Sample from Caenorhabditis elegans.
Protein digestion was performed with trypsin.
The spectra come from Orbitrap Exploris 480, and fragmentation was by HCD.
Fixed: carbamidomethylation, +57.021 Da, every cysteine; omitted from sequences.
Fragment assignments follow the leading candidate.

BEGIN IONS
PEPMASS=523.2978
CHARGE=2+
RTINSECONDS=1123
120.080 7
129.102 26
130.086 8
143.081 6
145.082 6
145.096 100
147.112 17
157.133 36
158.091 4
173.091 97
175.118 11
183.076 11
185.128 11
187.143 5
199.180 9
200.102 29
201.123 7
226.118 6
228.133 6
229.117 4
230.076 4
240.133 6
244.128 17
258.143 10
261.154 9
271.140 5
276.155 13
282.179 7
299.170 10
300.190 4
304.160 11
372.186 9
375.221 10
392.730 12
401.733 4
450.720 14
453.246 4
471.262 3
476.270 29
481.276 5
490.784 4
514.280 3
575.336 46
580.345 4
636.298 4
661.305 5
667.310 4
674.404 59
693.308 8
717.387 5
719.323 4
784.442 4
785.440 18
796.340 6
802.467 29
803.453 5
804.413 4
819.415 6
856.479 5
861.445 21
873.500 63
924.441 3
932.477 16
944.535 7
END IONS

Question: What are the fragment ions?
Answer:
* 129.10 = y1-H2O
* 130.09 = y1-NH3
* 143.08 = int. AA
* 145.10 = a2
* 147.11 = y1
* 173.09 = b2
* 200.10 = int. AQ
* 201.12 = int. VT
* 226.12 = b3-H2O
* 228.13 = int. QV
* 229.12 = int. VE
* 244.13 = b3
* 258.14 = y2-H2O
* 271.14 = int. AAQ
* 276.16 = y2
* 282.18 = int. VVT-H2O
* 299.17 = int. AQV
* 300.19 = int. VVT
* 372.19 = b4
* 375.22 = y3
* 392.73 = y7-H2O++
* 401.73 = y7++
* 453.25 = b5-H2O
* 476.27 = y4
* 575.34 = y5
* 674.40 = y6
* 785.44 = y7-NH3
* 802.47 = y7
* 856.48 = y8-NH3
* 873.50 = y8
* 944.54 = y9

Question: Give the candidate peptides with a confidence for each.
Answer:
- TAAQVVTVEK	very strong

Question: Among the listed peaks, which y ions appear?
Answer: y1, y2, y3, y4, y5, y6, y7, y8 and y9.

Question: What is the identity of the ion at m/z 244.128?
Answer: The peak at m/z 244.128 belongs to b3, i.e. the first 3 residues (TAA), charge 1+.